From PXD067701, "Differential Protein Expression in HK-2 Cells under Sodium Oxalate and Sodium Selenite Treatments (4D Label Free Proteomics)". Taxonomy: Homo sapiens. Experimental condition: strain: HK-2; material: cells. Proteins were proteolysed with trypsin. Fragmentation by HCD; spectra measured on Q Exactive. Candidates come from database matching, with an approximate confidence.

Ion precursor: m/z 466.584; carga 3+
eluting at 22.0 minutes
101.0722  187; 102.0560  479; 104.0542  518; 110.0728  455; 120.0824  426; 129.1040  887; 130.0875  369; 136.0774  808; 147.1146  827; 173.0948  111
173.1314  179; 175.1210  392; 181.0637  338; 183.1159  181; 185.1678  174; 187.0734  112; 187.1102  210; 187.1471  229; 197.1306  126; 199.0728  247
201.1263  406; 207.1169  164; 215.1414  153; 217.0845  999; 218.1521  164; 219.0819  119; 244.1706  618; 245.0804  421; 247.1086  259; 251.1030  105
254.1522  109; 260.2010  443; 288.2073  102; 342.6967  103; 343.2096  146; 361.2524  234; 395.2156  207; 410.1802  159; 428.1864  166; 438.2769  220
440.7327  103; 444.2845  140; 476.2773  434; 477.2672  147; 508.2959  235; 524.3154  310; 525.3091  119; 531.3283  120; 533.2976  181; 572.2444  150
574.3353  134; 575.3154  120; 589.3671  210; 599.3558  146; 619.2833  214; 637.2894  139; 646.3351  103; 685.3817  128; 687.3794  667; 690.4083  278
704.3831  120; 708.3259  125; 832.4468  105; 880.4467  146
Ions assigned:
y1 147.1146
y2 260.2010
y4 476.2773
y5 589.3671
y6 690.4083
b5 637.2894
b6 708.3259
y1-18 129.1040
y1-17 130.0875
b5-18 619.2833
immonium E 102.0560
immonium Y 136.0774
Suggested sequence: KDYETATLSEIK
How sure: 0.99
Other possibilities: none
Elemental formula: C61H100N14O23
Calculated monoisotopic mass: 1396.7086 Da
Intensity explained: 30%
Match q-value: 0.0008
Taxon: Homo sapiens
Residues the ladder does not order: K1-T5, S9-E10